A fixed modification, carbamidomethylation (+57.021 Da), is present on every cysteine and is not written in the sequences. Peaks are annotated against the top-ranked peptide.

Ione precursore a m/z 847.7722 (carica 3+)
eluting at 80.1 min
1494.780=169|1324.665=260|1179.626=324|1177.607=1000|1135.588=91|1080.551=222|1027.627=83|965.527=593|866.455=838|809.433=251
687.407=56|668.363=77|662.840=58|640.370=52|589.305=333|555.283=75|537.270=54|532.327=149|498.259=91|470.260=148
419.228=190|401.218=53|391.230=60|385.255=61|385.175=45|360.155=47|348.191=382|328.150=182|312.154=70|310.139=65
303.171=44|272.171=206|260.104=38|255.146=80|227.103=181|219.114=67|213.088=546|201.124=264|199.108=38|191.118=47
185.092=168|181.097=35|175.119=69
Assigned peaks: 175.119 [y1]; 272.171 [y2]; 385.255 [y3]; 532.327 [y4]; 809.433 [y7]; 866.455 [y8]; 965.527 [y9]; 1080.551 [y10]; 1177.607 [y11]; 589.305 [y11++]; 1324.665 [y12]; 662.840 [y12++]; 1494.780 [y14]; 201.124 [b2]; 348.191 [b3]; 419.228 [b4]; 255.146 [y2-NH3]; 401.218 [b4-H2O]; 185.092 [int PD-CO]; 191.118 [int FA-CO]; 199.108 [int PE-CO]; 213.088 [int PD]; 219.114 [int FA]; 227.103 [int PE]; 310.139 [int PET-H2O]; 312.154 [int PDV]; 328.150 [int PET]; 360.155 [int FPD]; 385.175 [int PETG]; 498.259 [int PETGI]
First choice: SLFAMPETGIGLFPDVGGGYFLPR, firm
Matched intensity: 86% | Bonds covered: 14 of 23 | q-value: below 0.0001 | Taxon: Mus musculus | Observed mass: 2540.295 Da | Residues the ladder does not order: S1-L2, M5-I10, G11-L12, G18-Y20

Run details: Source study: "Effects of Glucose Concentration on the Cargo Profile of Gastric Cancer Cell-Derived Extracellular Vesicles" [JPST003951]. The biological material was derived from Mus musculus. Recorded for this sample: strain: GAN-KP gastric cancer cells; material: extracellular vesicles from conditioned medium. The peptides come from proteins digested with trypsin. The instrument used was Q Exactive.